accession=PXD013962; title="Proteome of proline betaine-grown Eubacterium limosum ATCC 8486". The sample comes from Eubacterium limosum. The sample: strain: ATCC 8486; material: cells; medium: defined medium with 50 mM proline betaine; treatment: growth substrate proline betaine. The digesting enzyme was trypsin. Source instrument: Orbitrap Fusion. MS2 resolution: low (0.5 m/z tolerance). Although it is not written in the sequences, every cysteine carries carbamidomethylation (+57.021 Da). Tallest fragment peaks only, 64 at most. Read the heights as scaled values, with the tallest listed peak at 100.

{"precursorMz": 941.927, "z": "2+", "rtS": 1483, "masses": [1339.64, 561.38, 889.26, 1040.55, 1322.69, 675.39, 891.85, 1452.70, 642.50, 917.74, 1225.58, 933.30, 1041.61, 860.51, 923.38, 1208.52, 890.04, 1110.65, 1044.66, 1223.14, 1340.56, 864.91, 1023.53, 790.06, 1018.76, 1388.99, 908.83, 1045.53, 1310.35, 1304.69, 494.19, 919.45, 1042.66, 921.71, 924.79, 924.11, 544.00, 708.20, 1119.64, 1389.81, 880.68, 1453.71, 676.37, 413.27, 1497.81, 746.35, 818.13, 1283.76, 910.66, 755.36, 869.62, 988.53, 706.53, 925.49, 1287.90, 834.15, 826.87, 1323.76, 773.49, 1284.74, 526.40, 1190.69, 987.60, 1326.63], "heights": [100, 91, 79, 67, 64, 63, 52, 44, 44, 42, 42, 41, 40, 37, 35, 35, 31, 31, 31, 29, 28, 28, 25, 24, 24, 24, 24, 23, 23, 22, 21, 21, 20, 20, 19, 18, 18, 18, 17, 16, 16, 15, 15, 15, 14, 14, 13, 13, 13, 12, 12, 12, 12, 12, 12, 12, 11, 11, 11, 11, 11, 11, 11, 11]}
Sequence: ETTVINDSYNANPDAMK, probability 99%
Molecular formula: C78H123N21O31S
Intensity explained: 44%
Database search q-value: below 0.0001
Protein: UDP-N-acetylmuramoyl-tripeptide--D-alanyl-D-alanine ligase (murF, A0ABT5ULY1)
Residues: 325-341
Precursor neutral mass: 1881.839 Da
Peak identities:
- b4-H2O+, 413.27
- b5-H2O+, 526.40
- y5+, 561.38
- y6+, 675.39
- y6+ isotope, 676.37
- y7+, 746.35
- b7-H2O+, 755.36
- b7+, 773.49
- y15++, 826.87
- y8+, 860.51
- p-H2O++, 933.30
- y9+ or b9+, 1023.53
- y10+, 1110.65
- b10-H2O+, 1119.64
- b11-H2O+, 1190.69
- b11+ or y11-NH3+, 1208.52
- y11+, 1225.58
- b12-H2O+, 1304.69
- b12+, 1322.69
- b12+ isotope, 1323.76
- y12+, 1339.64
- y12+ isotope, 1340.56
- y13+, 1452.70
- y13+ isotope, 1453.71